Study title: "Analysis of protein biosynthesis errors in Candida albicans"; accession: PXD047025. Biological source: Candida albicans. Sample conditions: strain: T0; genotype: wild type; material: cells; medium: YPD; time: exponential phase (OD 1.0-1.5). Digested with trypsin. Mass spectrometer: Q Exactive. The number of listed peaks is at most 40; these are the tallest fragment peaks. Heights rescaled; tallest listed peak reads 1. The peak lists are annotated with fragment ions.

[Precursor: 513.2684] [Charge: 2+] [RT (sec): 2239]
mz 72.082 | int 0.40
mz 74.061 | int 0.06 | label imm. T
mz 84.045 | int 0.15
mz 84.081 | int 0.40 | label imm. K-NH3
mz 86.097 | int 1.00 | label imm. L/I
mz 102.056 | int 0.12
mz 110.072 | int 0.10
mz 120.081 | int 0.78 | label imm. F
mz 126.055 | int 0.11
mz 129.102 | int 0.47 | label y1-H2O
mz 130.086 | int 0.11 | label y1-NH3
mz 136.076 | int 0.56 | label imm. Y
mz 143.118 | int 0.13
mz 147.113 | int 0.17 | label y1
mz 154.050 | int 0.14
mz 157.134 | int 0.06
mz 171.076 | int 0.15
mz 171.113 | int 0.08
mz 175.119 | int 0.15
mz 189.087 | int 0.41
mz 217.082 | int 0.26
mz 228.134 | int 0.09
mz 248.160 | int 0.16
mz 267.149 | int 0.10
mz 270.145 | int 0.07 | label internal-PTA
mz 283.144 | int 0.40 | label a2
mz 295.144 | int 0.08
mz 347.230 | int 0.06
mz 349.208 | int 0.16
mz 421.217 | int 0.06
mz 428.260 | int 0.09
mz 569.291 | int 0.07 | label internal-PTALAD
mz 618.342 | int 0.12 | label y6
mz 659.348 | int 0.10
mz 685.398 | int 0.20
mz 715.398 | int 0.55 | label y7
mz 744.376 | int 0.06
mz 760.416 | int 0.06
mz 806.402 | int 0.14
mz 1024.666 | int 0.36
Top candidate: FYPTALADK, probability 90%
Modifications: none | Theoretical neutral mass: 1024.5229 Da | Share of listed intensity explained: 54% | Backbone bonds with an ion: 3 of 8 | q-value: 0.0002 | Protein: Nif3p (NIF3, A0A1D8PMG0) | Protein positions: 16-24 | Species: Candida albicans | Neutral mass: 1024.522 Da | Order not shown by the fragments: F1-Y2, T4-D8